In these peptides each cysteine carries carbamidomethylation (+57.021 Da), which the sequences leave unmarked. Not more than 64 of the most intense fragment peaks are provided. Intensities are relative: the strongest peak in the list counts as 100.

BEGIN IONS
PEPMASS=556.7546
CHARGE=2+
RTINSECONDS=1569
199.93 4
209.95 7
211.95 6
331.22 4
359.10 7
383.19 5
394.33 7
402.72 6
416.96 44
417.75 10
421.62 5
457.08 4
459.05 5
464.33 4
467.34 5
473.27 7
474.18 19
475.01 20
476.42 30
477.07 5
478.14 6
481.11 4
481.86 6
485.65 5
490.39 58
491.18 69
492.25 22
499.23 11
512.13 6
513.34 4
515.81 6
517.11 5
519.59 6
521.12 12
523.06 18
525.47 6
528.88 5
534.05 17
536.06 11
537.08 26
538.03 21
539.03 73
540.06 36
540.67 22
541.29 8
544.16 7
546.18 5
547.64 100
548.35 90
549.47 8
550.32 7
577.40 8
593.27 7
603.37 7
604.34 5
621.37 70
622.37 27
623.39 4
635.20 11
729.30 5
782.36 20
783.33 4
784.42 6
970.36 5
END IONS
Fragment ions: 491.18 [y4], 548.35 [y5 +G], 635.20 [y6 +S], 782.36 [y7 +F], 970.36 [y9 +GM], 521.12 [y10²⁺ +A], 331.22 [b4], 478.14 [b5 +F], 473.27 [y4-H2O], 474.18 [y4-NH3], 547.64 [precursor-H2O²⁺], 492.25 [y4 isotope], 549.47 [y5 isotope], 783.33 [y7 isotope]
ID: AAGMFSGTQDK
Confidence: 99%
Alternatives: nothing close
Modifications: none
Molecular formula: C46H73N13O17S
Monoisotopic mass: 1111.4968 Da
Error: -1.9 ppm
Cleavages seen: 6 of 10
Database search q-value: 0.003

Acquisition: Proteins were subjected to digestion with trypsin. The data were collected using CID fragmentation. Fragment m/z values are accurate only to about 0.5.